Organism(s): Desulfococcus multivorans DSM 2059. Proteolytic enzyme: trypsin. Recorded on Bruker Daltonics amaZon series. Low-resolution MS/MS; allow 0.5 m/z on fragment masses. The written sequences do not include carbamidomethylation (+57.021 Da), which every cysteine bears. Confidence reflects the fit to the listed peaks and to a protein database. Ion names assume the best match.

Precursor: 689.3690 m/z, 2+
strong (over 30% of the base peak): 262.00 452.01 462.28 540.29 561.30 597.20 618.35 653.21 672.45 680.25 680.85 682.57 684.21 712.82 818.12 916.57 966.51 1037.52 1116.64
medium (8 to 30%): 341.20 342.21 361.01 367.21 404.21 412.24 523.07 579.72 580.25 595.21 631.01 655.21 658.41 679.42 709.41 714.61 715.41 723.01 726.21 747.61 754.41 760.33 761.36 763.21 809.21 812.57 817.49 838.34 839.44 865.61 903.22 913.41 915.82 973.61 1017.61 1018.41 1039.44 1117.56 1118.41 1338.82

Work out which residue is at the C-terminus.
R (arginine).

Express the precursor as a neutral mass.
Result 1376.723 Da; calc: (m/z − 1.00728) × 2.

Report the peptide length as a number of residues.
14 amino acid residues.

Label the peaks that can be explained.
262.00 y2 | 462.28 y4 | 561.30 y5 | 618.35 y6 | 838.34 y8 | 966.51 y9 | 1037.52 y10 | 341.20 b4 | 412.24 b5 | 540.29 b6 | 760.33 b8 | 817.49 b9 | 916.57 b10 | 1017.61 b11 | 1116.64 b12 | 580.25 b7-17 | 597.20 b7 or y12^2 | 680.25 prec-18^2 | 1018.41 b11 isotope | 1117.56 b12 isotope

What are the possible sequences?
IAGVAQGYGVTVSR (0.99)

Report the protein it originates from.
Phosphohistidine phosphatase, SixA (dsmv_0983, S7U6H7), residues 33 to 46.

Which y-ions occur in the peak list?
y2, y4, y5, y6, y8, y9 and y10.

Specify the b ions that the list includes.
b4, b5, b6, b8, b9, b10, b11 and b12.